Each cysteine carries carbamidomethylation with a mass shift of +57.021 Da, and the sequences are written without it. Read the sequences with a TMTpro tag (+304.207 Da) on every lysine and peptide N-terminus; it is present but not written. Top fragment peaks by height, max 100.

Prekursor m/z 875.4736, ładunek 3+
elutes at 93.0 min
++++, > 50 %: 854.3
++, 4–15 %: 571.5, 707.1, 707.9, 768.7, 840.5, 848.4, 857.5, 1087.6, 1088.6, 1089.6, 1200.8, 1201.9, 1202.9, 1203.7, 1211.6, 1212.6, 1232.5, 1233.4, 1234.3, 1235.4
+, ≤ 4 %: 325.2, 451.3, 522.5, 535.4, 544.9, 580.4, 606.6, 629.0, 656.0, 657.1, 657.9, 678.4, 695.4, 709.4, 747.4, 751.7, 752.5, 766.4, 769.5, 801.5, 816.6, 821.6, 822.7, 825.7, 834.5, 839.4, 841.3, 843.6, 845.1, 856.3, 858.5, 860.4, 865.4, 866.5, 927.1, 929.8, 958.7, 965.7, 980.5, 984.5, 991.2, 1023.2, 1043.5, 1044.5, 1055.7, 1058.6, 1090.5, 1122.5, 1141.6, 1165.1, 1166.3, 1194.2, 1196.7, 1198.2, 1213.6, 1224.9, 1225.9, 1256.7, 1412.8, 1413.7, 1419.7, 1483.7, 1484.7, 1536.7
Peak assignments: 451.3: y(1) | 571.5: y(4)++ | 580.4: y(2) | 709.4: y(3) | 1023.2: b(13)++ | 1087.6: b(14)++ | 1483.7: b(11) | 1484.7: b(11) iso1
Proposed peptide: GM(ox)GEAVQEFVDKEEK
Chance of being right: 90%
Formula: C96[13C]21H189N21[15N]6O37S
Calculated monoisotopic mass: 2623.3985 Da
Mass error: +0.2 ppm
Matched intensity: 9%
Bond coverage: 4 of 14
From protein: Double-strand break repair protein MRE11 (MRE11, P49959)
Position in protein: 453-467
Organism: Homo sapiens
Residues whose order the peaks leave open: G1-D11

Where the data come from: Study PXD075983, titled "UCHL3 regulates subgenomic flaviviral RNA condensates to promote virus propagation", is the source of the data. Organism of origin: Homo sapiens. Conditions of this sample: strain: HEK293; material: streptavidin pulldown of cell lysate; extract: biotinylated proteins (BASU proximity labelling, streptavidin enrichment); mixed conditions: ZIKV sfRNA-BoxB or control RNA motif, Zika virus or mock infection. For digestion, trypsin was used. Instrument and fragmentation method: Q Exactive HF, CID. Fragment masses are of low resolution, good to about 0.5 m/z.